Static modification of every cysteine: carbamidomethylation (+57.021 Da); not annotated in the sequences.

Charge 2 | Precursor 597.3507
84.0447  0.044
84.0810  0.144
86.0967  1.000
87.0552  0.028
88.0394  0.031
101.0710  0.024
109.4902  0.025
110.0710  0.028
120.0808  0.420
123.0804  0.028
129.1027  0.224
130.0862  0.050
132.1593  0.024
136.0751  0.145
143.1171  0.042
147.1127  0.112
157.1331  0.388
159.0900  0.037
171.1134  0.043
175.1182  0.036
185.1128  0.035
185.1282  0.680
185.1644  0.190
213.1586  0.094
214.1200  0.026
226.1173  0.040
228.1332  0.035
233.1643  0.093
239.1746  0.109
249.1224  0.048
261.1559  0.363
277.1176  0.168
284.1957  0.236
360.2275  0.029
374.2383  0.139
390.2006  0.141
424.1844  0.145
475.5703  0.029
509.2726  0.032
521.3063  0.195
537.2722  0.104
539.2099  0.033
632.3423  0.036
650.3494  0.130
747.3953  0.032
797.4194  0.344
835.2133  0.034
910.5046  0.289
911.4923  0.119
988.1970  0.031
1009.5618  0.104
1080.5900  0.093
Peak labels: y1 147.11; y2 261.16; y3 374.24; y4 521.31; y5 650.35; y6 797.42; y7 910.50; y8 1009.56; b2 185.13; b3 284.20; y1-H2O 129.10; y1-NH3 130.09; y5-H2O 632.34; a2 157.13; int AV-CO 143.12; int AV 171.11; int VL-CO 185.16; int VL 213.16; int LN 228.13; int FE-CO 249.12; int FE 277.12; int VLF 360.23; int LFE 390.20; int FEF 424.18; int LFEF 537.27; Imm-E-H2O 84.04; Imm-K-NH3 84.08; Imm-L/I 86.10; Imm-N 87.06; Imm-F 120.08
Proposed peptide: LAVLFEFLNK
Est. probability: 99%
Could also be: none close
Precursor mass error: +1.0 ppm | Intensity explained: 85% | Backbone bonds with an ion: 8 of 9 | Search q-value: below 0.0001 | Measured neutral mass: 1192.687 Da

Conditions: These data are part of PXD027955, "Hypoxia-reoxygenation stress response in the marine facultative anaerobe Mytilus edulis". In terms of species, the sample is from Mytilus edulis. The sample: material: digestive gland mitochondria; extract: phosphoprotein enrichment; treatment: normoxic control. Protease used: trypsin. The peptides were measured on Q Exactive.